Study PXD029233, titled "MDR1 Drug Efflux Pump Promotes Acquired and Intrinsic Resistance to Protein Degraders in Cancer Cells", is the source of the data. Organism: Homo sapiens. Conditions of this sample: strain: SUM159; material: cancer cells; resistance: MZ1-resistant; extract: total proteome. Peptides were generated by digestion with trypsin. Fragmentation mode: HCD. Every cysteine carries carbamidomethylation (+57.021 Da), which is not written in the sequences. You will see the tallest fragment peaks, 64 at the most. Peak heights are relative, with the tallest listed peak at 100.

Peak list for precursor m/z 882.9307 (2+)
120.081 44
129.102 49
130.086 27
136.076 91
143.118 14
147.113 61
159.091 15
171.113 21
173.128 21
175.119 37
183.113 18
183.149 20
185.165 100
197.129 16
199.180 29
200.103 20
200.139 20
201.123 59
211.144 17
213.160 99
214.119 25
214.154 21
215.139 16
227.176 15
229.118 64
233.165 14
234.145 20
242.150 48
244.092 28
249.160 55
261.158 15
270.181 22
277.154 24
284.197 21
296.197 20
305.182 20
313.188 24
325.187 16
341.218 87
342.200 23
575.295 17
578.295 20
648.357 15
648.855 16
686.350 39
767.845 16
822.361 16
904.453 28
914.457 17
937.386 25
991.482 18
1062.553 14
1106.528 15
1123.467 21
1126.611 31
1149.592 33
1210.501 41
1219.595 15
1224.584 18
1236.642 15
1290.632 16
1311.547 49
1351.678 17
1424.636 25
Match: VLQLTSWDEDAW[+15.9949]ASK
Conf.: moderate
Labelled peaks: 185.165 a2, 213.160 b2, 341.218 b3, 147.113 y1, 129.102 y1-H2O, 1311.547 y11, 1210.501 y10, 130.086 y1-NH3, 1424.636 y12, 937.386 y8, 1123.467 y9, 234.145 y2, 305.182 y3, 578.295 y5, 767.845 y13-H2O++, 822.361 y7, 159.091 Imm-W